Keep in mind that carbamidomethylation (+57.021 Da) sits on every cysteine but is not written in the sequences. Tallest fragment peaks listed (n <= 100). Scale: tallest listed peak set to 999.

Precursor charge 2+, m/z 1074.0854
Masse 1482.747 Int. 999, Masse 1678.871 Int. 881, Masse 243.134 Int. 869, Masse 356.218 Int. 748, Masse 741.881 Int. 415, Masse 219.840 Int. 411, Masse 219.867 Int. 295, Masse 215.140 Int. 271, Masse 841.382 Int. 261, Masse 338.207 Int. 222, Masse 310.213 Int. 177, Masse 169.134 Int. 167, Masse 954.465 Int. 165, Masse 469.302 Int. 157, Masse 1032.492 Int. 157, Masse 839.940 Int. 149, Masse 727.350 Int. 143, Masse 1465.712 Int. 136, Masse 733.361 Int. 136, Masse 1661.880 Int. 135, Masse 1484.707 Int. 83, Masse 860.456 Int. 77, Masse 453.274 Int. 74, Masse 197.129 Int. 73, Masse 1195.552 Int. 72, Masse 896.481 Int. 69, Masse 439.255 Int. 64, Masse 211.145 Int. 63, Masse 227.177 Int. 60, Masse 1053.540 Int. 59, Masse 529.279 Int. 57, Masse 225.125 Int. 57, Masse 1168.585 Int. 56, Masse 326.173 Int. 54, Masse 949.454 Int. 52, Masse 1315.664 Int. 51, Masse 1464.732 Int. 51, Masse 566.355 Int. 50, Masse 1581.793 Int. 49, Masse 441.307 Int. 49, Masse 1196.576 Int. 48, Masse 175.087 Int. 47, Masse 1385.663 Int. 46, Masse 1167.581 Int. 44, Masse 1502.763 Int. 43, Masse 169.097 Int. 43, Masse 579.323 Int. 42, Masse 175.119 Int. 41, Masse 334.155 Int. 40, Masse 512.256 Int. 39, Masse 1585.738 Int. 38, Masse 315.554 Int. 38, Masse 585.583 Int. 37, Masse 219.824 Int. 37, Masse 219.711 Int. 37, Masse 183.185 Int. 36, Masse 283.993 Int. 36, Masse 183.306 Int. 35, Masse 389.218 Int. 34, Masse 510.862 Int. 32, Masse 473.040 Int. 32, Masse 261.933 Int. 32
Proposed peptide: EIILPVPAFNVINGGSHAGNK 0.99
PTMs: none
Formula: C97H155N27O28
Calculated monoisotopic mass: 2146.1535 Da
Precursor mass error: +1.3 ppm
Bonds covered: 11 of 20
Protein's organism: Drosophila melanogaster
Neutral mass: 2146.156 Da
Residues whose order the peaks leave open: E1-I2, P7-F9, G14-H17, A18-K21
Peak annotations:
389.218	y4+
727.350	y8+
841.382	y9+ +N
954.465	y10+ +I
1053.540	y11+ +V
1167.581	y12+ +N
1482.747	y15+ +PAF
741.881	y15++
1581.793	y16+ +V
1678.871	y17+ +P
839.940	y17++
896.481	y18++ +L
243.134	b2+ +EI
356.218	b3+ +I
469.302	b4+ +L
566.355	b5+ +P
1464.732	y15-H2O+
1465.712	y15-NH3+
733.361	y15-NH3++
225.125	b2-H2O+
338.207	b3-H2O+
215.140	a2+
441.307	a4+
169.097	internal-PA
169.134	internal-PV-CO
197.129	internal-PV
211.145	internal-LP
227.177	internal-II
310.213	internal-LPV
529.279	internal-PAFNV
1168.585	y12+ isotope

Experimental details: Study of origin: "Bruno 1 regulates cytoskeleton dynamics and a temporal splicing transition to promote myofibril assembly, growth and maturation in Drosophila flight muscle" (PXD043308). Organism: Drosophila melanogaster. Sample details: material: flight muscle. The enzyme used for digestion was trypsin. MS2 spectra: HCD, acquired on Q Exactive HF.